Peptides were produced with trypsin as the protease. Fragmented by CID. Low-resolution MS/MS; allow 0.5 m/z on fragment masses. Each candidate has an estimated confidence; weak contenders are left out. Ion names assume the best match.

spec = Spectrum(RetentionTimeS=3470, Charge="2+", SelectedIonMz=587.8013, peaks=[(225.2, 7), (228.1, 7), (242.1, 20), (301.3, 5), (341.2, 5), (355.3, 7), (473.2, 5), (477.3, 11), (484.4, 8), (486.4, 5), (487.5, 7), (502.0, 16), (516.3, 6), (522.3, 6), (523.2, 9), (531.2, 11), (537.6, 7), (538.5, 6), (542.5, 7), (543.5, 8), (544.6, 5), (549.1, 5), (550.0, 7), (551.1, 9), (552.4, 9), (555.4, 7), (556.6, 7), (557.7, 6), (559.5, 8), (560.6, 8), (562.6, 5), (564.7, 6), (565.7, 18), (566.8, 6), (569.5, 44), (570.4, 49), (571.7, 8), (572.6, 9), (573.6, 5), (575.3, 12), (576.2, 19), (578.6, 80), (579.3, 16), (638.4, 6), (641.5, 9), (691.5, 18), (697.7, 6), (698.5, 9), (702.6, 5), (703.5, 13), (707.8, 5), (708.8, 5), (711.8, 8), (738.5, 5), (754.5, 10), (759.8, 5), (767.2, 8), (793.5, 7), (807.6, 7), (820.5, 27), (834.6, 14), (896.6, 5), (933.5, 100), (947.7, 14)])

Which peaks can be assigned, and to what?
b2-NH3 225.2
b2 242.1
b3 355.3
y4 477.3
b4 484.4
y5 576.2
parent-H2O 2+ 578.6
y6 691.5
b6 698.5
y7 820.5
b8-H2O 896.6
y8 933.5

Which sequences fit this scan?
LQLEDVSENK, 99%

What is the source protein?
Beta sliding clamp (dnaN, P0A024), residues 190 to 199 (not unique: other genes encoding it, 1).